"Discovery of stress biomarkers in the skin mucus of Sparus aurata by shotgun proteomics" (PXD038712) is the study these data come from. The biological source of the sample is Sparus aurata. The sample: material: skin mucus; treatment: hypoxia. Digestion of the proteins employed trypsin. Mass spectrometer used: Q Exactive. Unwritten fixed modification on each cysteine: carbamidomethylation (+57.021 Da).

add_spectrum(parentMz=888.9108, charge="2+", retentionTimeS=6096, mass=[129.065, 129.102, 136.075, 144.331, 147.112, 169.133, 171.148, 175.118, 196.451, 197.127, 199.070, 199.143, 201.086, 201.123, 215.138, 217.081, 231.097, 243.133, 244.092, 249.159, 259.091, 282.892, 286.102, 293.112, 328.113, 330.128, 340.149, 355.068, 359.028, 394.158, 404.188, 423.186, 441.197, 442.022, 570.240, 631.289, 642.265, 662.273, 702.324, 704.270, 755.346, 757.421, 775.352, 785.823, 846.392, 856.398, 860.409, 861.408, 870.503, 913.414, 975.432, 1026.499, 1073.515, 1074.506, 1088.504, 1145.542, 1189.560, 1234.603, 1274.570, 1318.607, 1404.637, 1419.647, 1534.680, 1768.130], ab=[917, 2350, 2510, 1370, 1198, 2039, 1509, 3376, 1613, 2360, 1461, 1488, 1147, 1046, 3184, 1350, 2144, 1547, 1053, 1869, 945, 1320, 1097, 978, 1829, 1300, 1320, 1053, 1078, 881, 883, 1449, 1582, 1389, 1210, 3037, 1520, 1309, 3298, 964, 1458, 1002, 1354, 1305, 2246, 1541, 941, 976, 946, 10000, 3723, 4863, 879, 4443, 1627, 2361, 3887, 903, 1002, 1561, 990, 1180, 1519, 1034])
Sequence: EIDTEYIGTICGSYR
Est. probability: 0.99
Monoisotopic mass: 1775.8036 Da | Error: +1.9 ppm | Protein: DNA polymerase (POLB, A0A671YLY0) | Protein positions: 168-182 | Species: Sparus aurata | Neutral mass: 1775.807 Da | Order not shown by the fragments: E1-I2, C11-Y14
What each peak is:
175.118  y1
642.265  y5
755.346  y6
856.398  y7
913.414  y8
1026.499  y9
1189.560  y10
1318.607  y11
1419.647  y12
1534.680  y13
243.133  b2
340.149  b3-H2O
441.197  b4-H2O
570.240  b5-H2O
846.392  b7-H2O
215.138  a2
394.158  internal TEY
136.075  imm. Y